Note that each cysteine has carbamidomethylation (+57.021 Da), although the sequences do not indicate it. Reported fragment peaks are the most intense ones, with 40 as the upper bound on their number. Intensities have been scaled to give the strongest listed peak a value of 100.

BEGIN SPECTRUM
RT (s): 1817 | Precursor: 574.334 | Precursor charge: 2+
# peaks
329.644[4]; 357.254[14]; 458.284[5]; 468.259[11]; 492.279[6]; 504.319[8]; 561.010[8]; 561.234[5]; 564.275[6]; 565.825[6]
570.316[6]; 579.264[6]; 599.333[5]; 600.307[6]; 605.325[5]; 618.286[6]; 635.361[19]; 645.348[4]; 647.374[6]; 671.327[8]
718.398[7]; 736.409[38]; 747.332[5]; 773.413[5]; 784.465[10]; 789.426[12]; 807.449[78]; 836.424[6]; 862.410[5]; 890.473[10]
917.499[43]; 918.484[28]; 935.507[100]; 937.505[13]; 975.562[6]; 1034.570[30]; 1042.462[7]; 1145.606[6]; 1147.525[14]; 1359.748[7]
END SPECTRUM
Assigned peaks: 357.254 y3, 504.319 y4, 635.361 y5, 736.409 y6, 807.449 y7, 935.507 y8, 468.259 y8++, 1034.570 y9, 718.398 y6-H2O, 789.426 y7-H2O, 917.499 y8-H2O, 918.484 y8-NH3, 773.413 b7-H2O, 565.825 precursor-NH3++
Possible peptides:
1. LVQATMFPLK, 99%
PTMs: none
Formula: C54H90N12O13S
Theoretical neutral mass: 1146.6471 Da
Intensity explained: 70%
Bond coverage: 7 of 9
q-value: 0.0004
Neutral mass: 1146.653 Da
Stretches of unproven order: P8-K10

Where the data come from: Sample source (organism): Phytophthora nicotianae. Recorded for this sample: material: zoospore flagella membrane fraction; time: zoospore stage; medium: V8 liquid medium, then 2% water agar for 7 days, zoospores released in water; extract: membrane-enriched (Mem-PER), SDS-PAGE gel band in-gel tryptic digest. The digest was prepared with trypsin. Data acquired on timsTOF Pro.